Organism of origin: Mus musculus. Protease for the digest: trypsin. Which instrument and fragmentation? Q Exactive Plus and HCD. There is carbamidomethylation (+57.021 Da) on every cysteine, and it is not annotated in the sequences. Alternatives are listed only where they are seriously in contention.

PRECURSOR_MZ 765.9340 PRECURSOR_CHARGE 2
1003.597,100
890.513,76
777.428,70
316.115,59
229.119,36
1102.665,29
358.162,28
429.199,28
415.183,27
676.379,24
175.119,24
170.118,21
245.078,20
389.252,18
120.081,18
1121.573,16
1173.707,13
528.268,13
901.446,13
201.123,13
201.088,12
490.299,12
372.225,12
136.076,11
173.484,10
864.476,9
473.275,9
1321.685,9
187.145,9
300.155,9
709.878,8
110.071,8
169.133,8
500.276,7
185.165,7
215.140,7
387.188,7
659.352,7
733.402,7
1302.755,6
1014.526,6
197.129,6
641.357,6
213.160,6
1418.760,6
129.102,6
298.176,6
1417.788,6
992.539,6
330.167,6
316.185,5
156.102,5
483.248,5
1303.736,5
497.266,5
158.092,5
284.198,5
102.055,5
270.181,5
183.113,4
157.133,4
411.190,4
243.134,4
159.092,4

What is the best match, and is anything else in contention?
IDEAVLITWTK(hib)R
Reliability: 90%
Next best: -

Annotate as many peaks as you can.
1003.597 → y7
890.513 → y6
777.428 → y5
316.115 → int DEA
229.119 → b2
1102.665 → y8
358.162 → b3
429.199 → b4
415.183 → int DEAV
676.379 → y4
175.119 → y1
245.078 → int DE
389.252 → y2
1173.707 → y9
528.268 → b5
201.123 → a2
201.088 → int EA
490.299 → y3
372.225 → y2-NH3
473.275 → y3-NH3
187.145 → int IT-CO
300.155 → int EAV
500.276 → a5
185.165 → int VL-CO
215.140 → int IT
659.352 → y4-NH3
1302.755 → y10
197.129 → int IT-H2O
641.357 → b6
213.160 → int VL
298.176 → int TK(hib)-H2O
330.167 → a3
316.185 → int TK(hib)
158.092 → y1-NH3
284.198 → int AVL
102.055 → immonium E
411.190 → b4-H2O
159.092 → immonium W

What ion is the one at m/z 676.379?
The peak at m/z 676.379 comes from y4, that is, the last 4 residues (WTKR), charge 1+.

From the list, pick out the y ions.
y1, y2, y3, y4, y5, y6, y7, y8, y9 and y10.

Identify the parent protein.
Hexokinase-1 (Hk1, P17710), residues 219 to 230.

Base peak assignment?
The peak at m/z 1003.597 comes from y7, that is, the last 7 residues (LITWTKR), charge 1+.